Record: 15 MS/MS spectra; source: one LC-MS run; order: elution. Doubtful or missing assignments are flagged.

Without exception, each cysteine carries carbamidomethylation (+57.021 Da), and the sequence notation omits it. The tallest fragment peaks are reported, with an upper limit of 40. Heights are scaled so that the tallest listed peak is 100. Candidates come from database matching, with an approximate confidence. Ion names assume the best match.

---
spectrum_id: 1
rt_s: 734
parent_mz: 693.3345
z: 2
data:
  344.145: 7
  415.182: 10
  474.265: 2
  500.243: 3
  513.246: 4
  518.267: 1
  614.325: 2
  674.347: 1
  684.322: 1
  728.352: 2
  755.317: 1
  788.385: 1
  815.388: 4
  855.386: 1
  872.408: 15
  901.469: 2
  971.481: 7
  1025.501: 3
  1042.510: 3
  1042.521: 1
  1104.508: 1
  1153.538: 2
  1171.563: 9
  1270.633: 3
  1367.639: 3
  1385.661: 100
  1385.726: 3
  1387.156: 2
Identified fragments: 344.145 [b3] | 415.182 [b4] | 513.246 [y11-NH3++] | 518.267 [y5] | 614.325 [y6-NH3] | 684.322 [precursor-H2O++] | 728.352 [y7] | 755.317 [b8] | 815.388 [y8] | 855.386 [y9-NH3] | 872.408 [y9] | 971.481 [y10] | 1025.501 [y11-NH3] | 1042.521 [y11] | 1153.538 [y12-H2O] | 1171.563 [y12] | 1270.633 [y13] | 1385.661 [precursor]
Leading candidate: DVEAVGSD[Dehydrated]INSAAR (leaning) or DVEAVGS[Dehydrated]DINSAAR (doubtful)
The doubt is over which residue is modified.

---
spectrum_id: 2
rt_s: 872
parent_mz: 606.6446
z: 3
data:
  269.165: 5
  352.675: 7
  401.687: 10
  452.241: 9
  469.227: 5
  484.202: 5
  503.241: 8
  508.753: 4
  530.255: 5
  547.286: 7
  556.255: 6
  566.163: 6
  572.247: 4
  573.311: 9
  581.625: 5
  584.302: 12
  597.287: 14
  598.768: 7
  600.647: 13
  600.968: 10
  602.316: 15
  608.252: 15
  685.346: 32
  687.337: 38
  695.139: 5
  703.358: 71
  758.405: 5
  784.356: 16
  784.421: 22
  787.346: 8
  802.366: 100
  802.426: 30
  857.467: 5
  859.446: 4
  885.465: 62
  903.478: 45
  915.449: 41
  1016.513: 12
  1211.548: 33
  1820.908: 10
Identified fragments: 269.165 [b3-H2O] | 401.687 [y8++] | 452.241 [b9++] | 503.241 [b5] | 508.753 [y10++] | 530.255 [y5-NH3] | 547.286 [y5] | 584.302 [b6-H2O] | 600.647 [precursor-H2O+++] | 600.968 [precursor-NH3+++] | 602.316 [b6] | 685.346 [b7-H2O] | 687.337 [y7-H2O] | 703.358 [b7] | 784.356 [y8-H2O] | 784.421 [b8-H2O] | 802.366 [y8] | 802.426 [b8] | 885.465 [b9-H2O] | 903.478 [b9] | 915.449 [y9] | 1016.513 [y10]
Leading candidate: KGTESVTVTLN[Ammonia-loss]GTDISGR (tentative)

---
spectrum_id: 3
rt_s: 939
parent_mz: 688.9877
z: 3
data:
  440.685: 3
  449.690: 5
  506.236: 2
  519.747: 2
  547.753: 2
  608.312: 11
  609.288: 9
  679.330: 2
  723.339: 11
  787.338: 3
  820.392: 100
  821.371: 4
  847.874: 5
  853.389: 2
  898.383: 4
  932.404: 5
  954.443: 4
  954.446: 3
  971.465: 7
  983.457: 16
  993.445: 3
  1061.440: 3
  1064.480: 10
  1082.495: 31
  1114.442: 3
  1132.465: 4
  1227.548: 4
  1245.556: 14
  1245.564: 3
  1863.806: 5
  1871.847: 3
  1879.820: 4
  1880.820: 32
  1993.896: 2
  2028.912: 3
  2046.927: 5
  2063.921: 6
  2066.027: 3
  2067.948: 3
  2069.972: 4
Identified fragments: 547.753 [y9-NH3++] | 608.312 [y5] | 679.330 [b6] | 723.339 [y6] | 820.392 [y7] | 847.874 [y15++] | 853.389 [b8] | 932.404 [y16-NH3++] | 954.443 [b9] | 983.457 [y8] | 1064.480 [b10-H2O] | 1082.495 [b10] | 1227.548 [b11-H2O] | 1245.564 [b11] | 1863.806 [y16-NH3] | 1880.820 [y16] | 1993.896 [y17]
Leading candidate: AIWGNHSSTQYPDFTNAR (confident)
Modified residues: none
Precursor error: -1.8 ppm
Share of listed intensity explained: 71%

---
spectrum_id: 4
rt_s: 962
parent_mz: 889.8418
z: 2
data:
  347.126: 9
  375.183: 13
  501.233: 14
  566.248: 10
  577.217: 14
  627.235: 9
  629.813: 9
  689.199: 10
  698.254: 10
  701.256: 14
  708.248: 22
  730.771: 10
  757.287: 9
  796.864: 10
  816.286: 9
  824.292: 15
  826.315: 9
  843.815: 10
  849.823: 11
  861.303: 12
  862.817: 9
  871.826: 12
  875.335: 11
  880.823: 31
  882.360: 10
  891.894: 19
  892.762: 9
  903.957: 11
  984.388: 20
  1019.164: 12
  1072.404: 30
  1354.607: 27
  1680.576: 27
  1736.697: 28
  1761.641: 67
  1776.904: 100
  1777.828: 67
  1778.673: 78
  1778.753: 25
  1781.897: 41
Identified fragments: 375.183 [y3] | 501.233 [y5-H2O] | 577.217 [b6] | 816.286 [y8] | 880.823 [precursor-H2O++] | 984.388 [y10] | 1778.673 [precursor]
Leading candidate: FGEADGMSPADGTGSQDL plus an aluminium ion in place of three protons (+23.958 Da), site not determined (tentative)

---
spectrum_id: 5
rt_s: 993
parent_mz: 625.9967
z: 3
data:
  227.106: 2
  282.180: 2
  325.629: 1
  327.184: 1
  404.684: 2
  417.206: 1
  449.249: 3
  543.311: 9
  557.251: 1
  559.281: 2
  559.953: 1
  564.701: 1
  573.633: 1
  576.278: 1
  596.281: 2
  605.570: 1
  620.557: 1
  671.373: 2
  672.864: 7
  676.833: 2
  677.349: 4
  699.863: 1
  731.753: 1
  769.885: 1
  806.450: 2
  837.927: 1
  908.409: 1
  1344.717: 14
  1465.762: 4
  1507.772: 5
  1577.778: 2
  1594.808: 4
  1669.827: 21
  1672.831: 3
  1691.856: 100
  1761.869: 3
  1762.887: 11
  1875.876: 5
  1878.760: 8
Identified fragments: 282.180 [b3] | 327.184 [y6-H2O++] | 543.311 [y5] | 671.373 [y6] | 837.927 [y16-NH3++] | 1465.762 [y14] | 1577.778 [y15-NH3] | 1594.808 [y15] | 1691.856 [y16] | 1762.887 [y17]
Leading candidate: IAPEISGHDATLQPAIDK (fairly confident)
Modified residues: none
Precursor error: -2.9 ppm
Share of listed intensity explained: 58%

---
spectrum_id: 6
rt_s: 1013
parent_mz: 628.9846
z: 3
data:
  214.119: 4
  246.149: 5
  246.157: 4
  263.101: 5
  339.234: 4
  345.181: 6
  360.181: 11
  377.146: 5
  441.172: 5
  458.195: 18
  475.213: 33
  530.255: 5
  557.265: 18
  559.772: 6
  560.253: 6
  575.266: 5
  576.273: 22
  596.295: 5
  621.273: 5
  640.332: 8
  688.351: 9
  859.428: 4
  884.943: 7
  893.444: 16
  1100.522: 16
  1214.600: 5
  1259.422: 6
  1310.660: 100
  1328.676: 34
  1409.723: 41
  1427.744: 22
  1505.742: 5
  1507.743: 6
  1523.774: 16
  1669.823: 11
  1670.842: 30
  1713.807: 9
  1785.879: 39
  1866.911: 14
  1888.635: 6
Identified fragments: no ion series assigned
Leading candidate: unassigned

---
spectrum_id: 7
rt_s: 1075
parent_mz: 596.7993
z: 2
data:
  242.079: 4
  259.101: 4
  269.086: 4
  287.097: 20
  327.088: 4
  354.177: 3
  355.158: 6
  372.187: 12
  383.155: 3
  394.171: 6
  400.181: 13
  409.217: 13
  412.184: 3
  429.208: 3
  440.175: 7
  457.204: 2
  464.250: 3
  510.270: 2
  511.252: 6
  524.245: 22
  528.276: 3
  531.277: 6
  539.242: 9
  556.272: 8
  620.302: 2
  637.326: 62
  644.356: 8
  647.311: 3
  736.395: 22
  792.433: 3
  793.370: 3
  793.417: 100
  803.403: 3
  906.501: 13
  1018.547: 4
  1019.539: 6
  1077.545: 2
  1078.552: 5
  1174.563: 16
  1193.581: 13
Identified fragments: 259.101 [a3] | 269.086 [b3-H2O] | 287.097 [b3] | 372.187 [a4] | 383.155 [b4-NH3] | 400.181 [b4] | 409.217 [y3] | 429.208 [a5] | 440.175 [b5-NH3] | 457.204 [b5] | 524.245 [y4] | 528.276 [a6] | 539.242 [b6-NH3] | 556.272 [b6] | 620.302 [y5-NH3] | 637.326 [y5] | 736.395 [y6] | 793.417 [y7] | 906.501 [y8] | 1078.552 [y10]
Leading candidate: NGN[Deamidated]LGVLDYAR (leaning) or N[Deamidated]GNLGVLDYAR (doubtful)
The doubt is over which residue is modified.

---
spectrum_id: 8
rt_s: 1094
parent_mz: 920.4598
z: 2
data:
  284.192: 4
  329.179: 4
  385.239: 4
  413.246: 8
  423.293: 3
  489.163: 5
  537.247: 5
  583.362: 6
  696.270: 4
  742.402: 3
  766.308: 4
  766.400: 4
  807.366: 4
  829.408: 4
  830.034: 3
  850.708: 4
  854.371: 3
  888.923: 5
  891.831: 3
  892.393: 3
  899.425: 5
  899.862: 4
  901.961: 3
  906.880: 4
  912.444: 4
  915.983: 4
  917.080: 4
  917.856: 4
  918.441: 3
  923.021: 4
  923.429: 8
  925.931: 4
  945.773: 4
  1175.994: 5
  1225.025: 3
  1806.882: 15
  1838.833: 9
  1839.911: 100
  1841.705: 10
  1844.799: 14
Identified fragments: 284.192 [b3] | 413.246 [b4] | 537.247 [y4] | 742.402 [b7] | 1839.911 [precursor]
Leading candidate: IGIEITDSP[Oxidation]YVVTNM[Oxidation]R (doubtful)

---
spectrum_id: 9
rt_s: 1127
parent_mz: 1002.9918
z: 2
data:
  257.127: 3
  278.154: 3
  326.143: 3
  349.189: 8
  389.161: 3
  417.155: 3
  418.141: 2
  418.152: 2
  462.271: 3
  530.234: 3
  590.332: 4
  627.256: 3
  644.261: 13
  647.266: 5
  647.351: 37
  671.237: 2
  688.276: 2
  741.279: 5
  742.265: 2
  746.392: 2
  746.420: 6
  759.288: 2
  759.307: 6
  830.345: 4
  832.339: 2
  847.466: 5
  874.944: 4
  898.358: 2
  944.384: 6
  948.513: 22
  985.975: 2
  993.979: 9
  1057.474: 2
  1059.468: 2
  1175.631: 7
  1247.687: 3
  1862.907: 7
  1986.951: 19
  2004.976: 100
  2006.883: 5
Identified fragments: 257.127 [b3] | 278.154 [y2] | 349.189 [y3] | 389.161 [a4] | 417.155 [b4] | 462.271 [y4] | 530.234 [b5] | 590.332 [y5] | 627.256 [b6-NH3] | 647.351 [y6] | 746.420 [y7] | 759.307 [b7] | 830.345 [b8] | 847.466 [y8] | 874.944 [y16++] | 944.384 [b9] | 948.513 [y9] | 993.979 [precursor-H2O++] | 1057.474 [b10] | 1175.631 [y11] | 1862.907 [y17] | 2004.976 [precursor]
Leading candidate: AANCLNN[Deamidated]ANITTVGQLAMK (tentative) or AANCLN[Deamidated]NANITTVGQLAMK (tentative)
The doubt is over which residue is modified.

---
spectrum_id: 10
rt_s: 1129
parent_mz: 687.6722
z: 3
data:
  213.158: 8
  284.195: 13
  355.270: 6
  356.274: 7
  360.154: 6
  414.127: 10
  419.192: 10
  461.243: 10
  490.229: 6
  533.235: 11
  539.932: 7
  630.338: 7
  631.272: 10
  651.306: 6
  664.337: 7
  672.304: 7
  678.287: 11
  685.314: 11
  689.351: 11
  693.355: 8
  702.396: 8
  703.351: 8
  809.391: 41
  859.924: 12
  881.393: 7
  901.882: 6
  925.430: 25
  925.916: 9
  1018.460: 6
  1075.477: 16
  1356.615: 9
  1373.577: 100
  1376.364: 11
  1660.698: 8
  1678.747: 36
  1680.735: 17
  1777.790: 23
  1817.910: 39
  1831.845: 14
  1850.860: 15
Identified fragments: 213.158 [b2] | 284.195 [b3] | 360.154 [internal-PDF] | 419.192 [internal-GFVN[Deamidated]] | 631.272 [y11++] | 672.304 [y12-NH3++] | 1018.460 [y8] | 1075.477 [y9] | 1678.747 [y15] | 1777.790 [y16]
Leading candidate: IVAVNGFVN[Deamidated]AGPDFYDHPK (tentative) or IVAVN[Deamidated]GFVNAGPDFYDHPK (doubtful)
The doubt is over which residue is modified.

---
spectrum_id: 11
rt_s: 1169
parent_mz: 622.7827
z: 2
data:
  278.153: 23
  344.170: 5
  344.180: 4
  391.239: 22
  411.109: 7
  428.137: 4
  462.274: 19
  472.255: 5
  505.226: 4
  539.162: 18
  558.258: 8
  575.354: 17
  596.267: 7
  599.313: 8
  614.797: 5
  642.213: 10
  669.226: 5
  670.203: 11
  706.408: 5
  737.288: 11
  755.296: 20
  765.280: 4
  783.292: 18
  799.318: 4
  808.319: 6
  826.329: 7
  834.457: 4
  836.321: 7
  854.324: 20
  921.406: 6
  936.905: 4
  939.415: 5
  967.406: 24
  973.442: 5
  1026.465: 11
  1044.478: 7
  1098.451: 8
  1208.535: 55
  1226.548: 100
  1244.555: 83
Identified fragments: 278.153 [y2] | 391.239 [y3] | 411.109 [b4] | 462.274 [y4] | 539.162 [b5] | 558.258 [y10++] | 575.354 [y5] | 642.213 [a6] | 670.203 [b6] | 706.408 [y6] | 755.296 [a7] | 765.280 [b7-H2O] | 783.292 [b7] | 826.329 [a8] | 834.457 [y7] | 836.321 [b8-H2O] | 854.324 [b8] | 939.415 [a9] | 967.406 [b9] | 973.442 [y8] | 1026.465 [y9-H2O] | 1044.478 [y9] | 1098.451 [b10] | 1244.555 [precursor]
Leading candidate: EAADQMLALMK, carrying an aluminium ion in place of three protons (+23.958 Da) at an undetermined site (fairly confident)

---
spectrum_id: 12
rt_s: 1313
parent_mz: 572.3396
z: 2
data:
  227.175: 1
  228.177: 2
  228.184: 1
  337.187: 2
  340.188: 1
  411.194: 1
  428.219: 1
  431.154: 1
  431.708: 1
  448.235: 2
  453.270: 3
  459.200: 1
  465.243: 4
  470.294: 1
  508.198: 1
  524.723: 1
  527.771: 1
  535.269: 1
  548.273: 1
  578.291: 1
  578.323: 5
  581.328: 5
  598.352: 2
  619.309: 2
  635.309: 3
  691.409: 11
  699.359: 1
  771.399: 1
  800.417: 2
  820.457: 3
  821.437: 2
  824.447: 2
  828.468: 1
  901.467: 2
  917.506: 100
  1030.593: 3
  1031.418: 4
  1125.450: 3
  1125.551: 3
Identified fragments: 227.175 [b2] | 337.187 [y2] | 340.188 [internal-IPE] | 453.270 [b4] | 465.243 [y3] | 578.323 [y4] | 581.328 [internal-PEILQ] | 691.409 [y5] | 771.399 [internal-PEILQW[Trp->Kynurenin]] | 820.457 [y6] | 917.506 [y7] | 1030.593 [y8]
Leading candidate: IIPEILQW[Trp->Kynurenin]K (fairly confident)
Modified residues: oxidation to kynurenine on W8
Precursor error: -4.6 ppm
Share of listed intensity explained: 75%

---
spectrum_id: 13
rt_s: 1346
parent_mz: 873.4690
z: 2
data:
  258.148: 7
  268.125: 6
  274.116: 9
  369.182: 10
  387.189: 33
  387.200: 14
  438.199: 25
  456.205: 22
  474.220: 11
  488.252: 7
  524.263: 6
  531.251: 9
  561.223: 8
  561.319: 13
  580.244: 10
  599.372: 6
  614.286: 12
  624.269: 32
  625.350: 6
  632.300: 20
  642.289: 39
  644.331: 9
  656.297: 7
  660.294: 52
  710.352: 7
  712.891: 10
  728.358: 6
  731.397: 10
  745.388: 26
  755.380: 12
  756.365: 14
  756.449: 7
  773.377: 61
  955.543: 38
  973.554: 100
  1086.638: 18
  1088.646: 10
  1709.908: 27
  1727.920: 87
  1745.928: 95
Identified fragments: 258.148 [a3] | 268.125 [b3-H2O] | 274.116 [internal-SW] | 369.182 [b4-H2O] | 387.189 [b4] | 387.200 [internal-SWL] | 456.205 [b5-H2O] | 474.220 [b5] | 488.252 [internal-TSWL] | 561.319 [y5] | 632.300 [a6] | 642.289 [b6-H2O] | 660.294 [b6] | 745.388 [a7] | 755.380 [b7-H2O] | 773.377 [b7] | 955.543 [y9-H2O] | 973.554 [y9] | 1086.638 [y10] | 1745.928 [precursor]
Leading candidate: EGVTSWLPTTLTLSP[Oxidation]K (doubtful)

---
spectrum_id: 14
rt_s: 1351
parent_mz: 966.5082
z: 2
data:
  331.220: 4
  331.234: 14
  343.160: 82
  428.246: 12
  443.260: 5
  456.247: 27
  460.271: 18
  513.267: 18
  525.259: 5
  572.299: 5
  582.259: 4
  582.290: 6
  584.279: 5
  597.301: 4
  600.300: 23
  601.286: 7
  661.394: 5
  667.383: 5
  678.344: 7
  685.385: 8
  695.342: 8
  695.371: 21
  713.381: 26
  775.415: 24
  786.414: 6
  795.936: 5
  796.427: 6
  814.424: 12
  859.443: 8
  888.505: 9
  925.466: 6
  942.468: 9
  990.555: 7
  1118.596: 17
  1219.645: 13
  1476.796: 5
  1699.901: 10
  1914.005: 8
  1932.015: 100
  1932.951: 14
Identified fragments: 331.234 [y3] | 343.160 [b3] | 456.247 [b4] | 460.271 [y4] | 513.267 [b5] | 582.290 [b6-H2O] | 600.300 [b6] | 685.385 [a7] | 695.371 [b7-H2O] | 713.381 [b7] | 775.415 [y7] | 796.427 [b8-H2O] | 814.424 [b8] | 888.505 [y8] | 925.466 [b9-H2O] | 1118.596 [y10] | 1219.645 [y11] | 1476.796 [y14] | 1699.901 [y16-H2O] | 1932.015 [precursor]
Leading candidate: VN[Deamidated]QIGSLTETLDTVELAK (fairly confident) or VNQ[Deamidated]IGSLTETLDTVELAK (doubtful)
The doubt is over which residue is modified.
Modified residues: deamidation on N2
Precursor error: -4.2 ppm
Share of listed intensity explained: 77%

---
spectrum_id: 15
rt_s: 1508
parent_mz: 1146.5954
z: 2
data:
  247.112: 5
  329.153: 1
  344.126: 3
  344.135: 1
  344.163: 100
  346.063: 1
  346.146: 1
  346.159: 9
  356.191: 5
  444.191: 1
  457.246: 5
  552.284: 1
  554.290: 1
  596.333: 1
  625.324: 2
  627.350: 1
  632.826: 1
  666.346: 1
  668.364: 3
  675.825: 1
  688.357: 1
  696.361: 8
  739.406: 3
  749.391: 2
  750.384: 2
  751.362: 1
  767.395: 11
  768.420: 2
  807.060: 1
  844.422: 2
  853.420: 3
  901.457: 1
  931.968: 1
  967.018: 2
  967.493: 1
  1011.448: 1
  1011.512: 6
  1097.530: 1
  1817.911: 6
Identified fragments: 247.112 [y2] | 344.163 [y3] | 356.191 [b4] | 457.246 [y4] | 554.290 [b6] | 625.324 [b7] | 627.350 [y6] | 696.361 [b8] | 739.406 [a9] | 749.391 [b9-H2O] | 750.384 [b9-NH3] | 767.395 [b9] | 1011.512 [y10]
Leading candidate: GNALPTAAAP[Oxidation]ESALPASEGLLPPM as its M+1 isotope (tentative)

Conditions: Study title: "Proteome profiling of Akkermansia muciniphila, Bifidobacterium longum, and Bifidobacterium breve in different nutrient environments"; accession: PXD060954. In terms of species, the sample is from Akkermansia muciniphila ATCC BAA-835. Digestion: trypsin. The spectra were recorded on timsTOF Pro.